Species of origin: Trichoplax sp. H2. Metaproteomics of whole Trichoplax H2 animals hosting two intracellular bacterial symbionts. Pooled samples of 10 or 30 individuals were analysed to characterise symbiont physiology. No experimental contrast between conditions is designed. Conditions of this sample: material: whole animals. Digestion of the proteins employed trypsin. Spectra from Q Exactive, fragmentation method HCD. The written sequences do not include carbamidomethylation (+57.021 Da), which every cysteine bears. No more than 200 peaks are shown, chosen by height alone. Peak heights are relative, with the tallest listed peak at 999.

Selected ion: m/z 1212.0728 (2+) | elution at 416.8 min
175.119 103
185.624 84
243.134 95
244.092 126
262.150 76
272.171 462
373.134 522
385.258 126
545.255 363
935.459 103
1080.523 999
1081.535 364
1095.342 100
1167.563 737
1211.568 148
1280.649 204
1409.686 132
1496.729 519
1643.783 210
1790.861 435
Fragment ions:
175.119  y1 +R
272.171  y2 +P
385.258  y3 +L
1080.523  y9
1167.563  y10 +S
1280.649  y11 +L
1409.686  y12 +E
1496.729  y13 +S
1643.783  y14 +F
1790.861  y15 +F
244.092  b2 +DQ
373.134  b3 +E
243.134  EL internal
1081.535  y9 isotope
Shortlist:
  DQELFFFSELSPGSCFFLPR (confident, 99%)
Elemental formula: C114H159N25O32S | Theoretical neutral mass: 2422.1304 Da | Precursor mass error: +0.3 ppm | Intensity explained: 85% | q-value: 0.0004 | Residues the ladder does not order: D1-Q2, L4-F5, P12-F17